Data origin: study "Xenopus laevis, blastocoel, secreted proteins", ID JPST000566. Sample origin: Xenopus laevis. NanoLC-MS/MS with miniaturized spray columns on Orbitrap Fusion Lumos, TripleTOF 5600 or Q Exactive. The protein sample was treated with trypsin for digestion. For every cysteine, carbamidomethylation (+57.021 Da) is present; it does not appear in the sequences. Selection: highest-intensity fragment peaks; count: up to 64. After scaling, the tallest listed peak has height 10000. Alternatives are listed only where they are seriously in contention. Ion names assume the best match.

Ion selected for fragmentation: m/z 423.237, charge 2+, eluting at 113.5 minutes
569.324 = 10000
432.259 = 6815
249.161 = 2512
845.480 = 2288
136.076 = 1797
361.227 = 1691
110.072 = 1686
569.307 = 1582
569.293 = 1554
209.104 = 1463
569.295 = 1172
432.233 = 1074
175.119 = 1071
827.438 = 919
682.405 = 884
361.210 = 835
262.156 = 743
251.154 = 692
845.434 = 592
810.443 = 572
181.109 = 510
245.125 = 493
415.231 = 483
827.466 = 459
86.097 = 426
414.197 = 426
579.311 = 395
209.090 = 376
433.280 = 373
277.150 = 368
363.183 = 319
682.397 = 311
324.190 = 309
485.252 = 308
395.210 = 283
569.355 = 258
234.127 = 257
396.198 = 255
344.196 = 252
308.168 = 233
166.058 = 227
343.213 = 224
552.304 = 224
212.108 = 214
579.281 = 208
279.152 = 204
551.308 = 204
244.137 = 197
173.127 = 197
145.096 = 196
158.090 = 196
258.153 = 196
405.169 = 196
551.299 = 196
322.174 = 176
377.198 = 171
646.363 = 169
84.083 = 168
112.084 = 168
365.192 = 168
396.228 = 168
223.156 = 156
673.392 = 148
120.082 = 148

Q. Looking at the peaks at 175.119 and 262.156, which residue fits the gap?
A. It works out to 87.037, which fits serine (S) (residue mass 87.032).

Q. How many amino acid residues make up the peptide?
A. 7 residues long.

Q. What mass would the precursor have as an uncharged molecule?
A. M = (m/z − 1.00728) × 2 = 844.459 Da.

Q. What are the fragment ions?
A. y5 (569.324), y4 (432.259), a2 (249.161), immonium Y (136.076), y3 (361.227), immonium H (110.072), int. HA (209.104), y1 (175.119), y2 (262.156), int. LH (251.154), int. HA-CO (181.109), y2-NH3 (245.125), y4-NH3 (415.231), immonium L/I (86.097), b2 (277.150), y6 (682.397), b4 (485.252), int. HAVS (395.210), b4-H2O^2+ (234.127), b3-H2O (396.198), y3-NH3 (344.196), int. HAV (308.168), y3-H2O (343.213), y5-NH3 (552.304), y5-H2O (551.308), y2-H2O (244.137), y1-NH3 (158.090), int. LH-CO (223.156)

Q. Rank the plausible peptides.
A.
* YLHAVSR (very high)